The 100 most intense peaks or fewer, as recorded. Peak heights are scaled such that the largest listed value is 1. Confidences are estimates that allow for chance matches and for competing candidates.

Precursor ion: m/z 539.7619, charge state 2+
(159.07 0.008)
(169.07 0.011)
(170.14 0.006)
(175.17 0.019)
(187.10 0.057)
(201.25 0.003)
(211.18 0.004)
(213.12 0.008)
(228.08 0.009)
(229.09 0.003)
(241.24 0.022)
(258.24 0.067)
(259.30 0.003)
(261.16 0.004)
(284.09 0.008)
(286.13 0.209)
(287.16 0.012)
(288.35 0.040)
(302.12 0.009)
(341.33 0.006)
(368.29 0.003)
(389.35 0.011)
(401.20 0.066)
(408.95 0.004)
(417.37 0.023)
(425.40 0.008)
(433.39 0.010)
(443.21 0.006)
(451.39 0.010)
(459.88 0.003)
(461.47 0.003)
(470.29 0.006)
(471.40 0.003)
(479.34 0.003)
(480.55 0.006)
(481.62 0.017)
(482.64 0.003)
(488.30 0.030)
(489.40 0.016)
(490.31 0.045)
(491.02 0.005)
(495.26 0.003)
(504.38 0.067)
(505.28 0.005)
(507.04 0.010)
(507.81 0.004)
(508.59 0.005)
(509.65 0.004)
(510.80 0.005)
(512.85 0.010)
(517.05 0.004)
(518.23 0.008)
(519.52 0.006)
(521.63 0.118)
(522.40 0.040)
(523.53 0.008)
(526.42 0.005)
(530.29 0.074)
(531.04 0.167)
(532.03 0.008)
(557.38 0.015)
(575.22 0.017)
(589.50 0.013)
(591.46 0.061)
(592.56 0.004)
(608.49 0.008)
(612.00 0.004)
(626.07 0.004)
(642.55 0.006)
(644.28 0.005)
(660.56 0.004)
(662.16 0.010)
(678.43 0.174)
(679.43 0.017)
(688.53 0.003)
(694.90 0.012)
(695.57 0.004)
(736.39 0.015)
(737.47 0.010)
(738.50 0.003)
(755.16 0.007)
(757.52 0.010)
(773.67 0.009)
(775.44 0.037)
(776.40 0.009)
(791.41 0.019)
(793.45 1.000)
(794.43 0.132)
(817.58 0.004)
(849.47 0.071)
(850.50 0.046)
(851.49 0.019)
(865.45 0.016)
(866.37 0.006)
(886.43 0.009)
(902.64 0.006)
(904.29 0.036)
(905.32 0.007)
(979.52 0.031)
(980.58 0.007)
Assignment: VWDSSSEIR [0.99]
Molecular formula: C46H71N13O17
Explained intensity: 68%
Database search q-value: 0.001
Neutral mass: 1077.509 Da
Order not fixed by the main ion series: I8-R9
Labelled peaks:
258.24	a2
286.13	b2
288.35	y2
401.20	b3
417.37	y3
488.30	b4
490.31	y8++
504.38	y4
505.28	y4 iso1
531.04	prec-H2O++
591.46	y5
592.56	y5 iso1
678.43	y6
679.43	y6 iso1
775.44	y7-H2O
776.40	y7-H2O iso1
793.45	y7
794.43	y7 iso1
979.52	y8
980.58	y8 iso1

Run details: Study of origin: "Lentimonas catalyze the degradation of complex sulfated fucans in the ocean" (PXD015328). Sample conditions: organism: Lentimonas sp; material: cells; extract: soluble proteins, in-gel tryptic digest. Protease used: trypsin. MS2 spectra: CID, acquired on LTQ Orbitrap. Fragment m/z values are accurate only to about 0.5.